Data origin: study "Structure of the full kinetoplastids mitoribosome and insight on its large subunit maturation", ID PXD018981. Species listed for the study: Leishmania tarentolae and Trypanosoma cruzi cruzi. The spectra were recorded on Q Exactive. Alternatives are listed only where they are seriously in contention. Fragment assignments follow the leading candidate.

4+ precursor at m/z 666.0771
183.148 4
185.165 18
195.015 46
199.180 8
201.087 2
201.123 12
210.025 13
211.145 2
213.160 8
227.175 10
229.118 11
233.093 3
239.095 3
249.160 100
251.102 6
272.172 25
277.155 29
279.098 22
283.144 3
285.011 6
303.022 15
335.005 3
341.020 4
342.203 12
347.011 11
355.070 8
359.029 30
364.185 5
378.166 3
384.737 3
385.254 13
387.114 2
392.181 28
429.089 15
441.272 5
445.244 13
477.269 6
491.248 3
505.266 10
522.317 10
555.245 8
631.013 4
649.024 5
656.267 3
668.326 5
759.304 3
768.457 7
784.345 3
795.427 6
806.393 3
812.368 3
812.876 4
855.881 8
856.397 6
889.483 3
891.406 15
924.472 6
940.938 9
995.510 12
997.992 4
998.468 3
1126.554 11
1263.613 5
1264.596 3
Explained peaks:
ion	m/z
a2	249.160
y2	272.172
b2	277.155
int. DIL	342.203
y3	385.254
int. IYD	392.181
int. DILV	441.272
int. IYDI	505.266
y4	522.317
b4	555.245
b5	668.326
y6	795.427
y14++	812.368
y14++ isotope	812.876
y15++	855.881
y15++ isotope	856.397
y16++	891.406
y7	924.472
y17++	940.938
y8	995.510
y9	1126.554
y10	1263.613
y10 isotope	1264.596
Proposed sequence: YIYDILVASGSSEHMAEC[+57.0215]LHLPR
Posterior probability: 99%
Close rivals: -
Modifications: carbamidomethylation on C18
Elemental formula: C117H181N31O36S2
Calculated mass: 2660.2727 Da
Matched intensity: 50%
Backbone bonds with an ion: 15 of 22
Precursor neutral mass: 2660.279 Da